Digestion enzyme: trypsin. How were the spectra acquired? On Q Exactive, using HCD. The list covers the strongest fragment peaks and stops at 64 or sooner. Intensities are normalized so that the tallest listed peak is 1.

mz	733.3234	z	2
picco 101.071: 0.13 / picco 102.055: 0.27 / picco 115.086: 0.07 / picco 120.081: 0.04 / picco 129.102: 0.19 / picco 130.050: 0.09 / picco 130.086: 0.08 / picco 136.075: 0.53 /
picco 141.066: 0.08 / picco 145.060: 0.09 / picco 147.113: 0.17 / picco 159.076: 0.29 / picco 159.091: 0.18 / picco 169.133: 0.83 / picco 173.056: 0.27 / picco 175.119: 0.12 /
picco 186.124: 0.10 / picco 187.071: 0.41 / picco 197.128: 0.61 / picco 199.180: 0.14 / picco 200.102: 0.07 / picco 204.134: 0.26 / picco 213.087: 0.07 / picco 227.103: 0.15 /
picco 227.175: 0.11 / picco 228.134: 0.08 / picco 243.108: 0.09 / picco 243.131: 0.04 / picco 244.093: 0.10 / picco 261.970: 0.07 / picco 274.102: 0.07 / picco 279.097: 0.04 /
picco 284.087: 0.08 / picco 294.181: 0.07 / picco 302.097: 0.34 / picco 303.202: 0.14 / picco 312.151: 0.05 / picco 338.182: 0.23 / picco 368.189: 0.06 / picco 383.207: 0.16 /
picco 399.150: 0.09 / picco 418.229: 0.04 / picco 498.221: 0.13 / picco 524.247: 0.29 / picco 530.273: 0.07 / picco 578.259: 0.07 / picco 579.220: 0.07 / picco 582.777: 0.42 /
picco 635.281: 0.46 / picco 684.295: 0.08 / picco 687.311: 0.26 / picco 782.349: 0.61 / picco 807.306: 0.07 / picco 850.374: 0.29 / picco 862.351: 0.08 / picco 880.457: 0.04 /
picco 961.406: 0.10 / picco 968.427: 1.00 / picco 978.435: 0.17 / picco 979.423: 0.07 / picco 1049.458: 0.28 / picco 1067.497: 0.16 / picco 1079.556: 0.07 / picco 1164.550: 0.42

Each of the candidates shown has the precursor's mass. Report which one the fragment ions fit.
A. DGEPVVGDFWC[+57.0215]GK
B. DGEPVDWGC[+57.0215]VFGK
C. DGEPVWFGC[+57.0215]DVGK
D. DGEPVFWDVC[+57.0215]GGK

Answer: C

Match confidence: almost certain
What each peak is: y1+ = 147.113, y2+ = 204.134, y3+ = 303.202, y4+ = 418.229, y5+ = 578.259, y6+ = 635.281, y7+ = 782.349, y8+ = 968.427, y9+ = 1067.497, y10+ = 1164.550, y10++ = 582.777, b2+ = 173.056, b3+ = 302.097, b4+ = 399.150, b5+ = 498.221, b6+ = 684.295, y1-H2O+ = 129.102, y1-NH3+ = 130.086, y2-H2O+ = 186.124, b3-H2O+ = 284.087, a2+ = 145.060, a3+ = 274.102, internal-PV-CO = 169.133, internal-PV = 197.128, internal-EP = 227.103, internal-PVW = 383.207, internal-PVWF = 530.273, E immonium = 102.055, F immonium = 120.081, W immonium = 159.091
Probable co-eluting peptide: ADDYDQVQNVAQYYGEYR [z=3] - y1+ = 175.119, b2+ = 187.071, y2+ = 338.182, y4+ = 524.247, y5+ = 687.311, y6+ = 850.374, y7+ = 978.435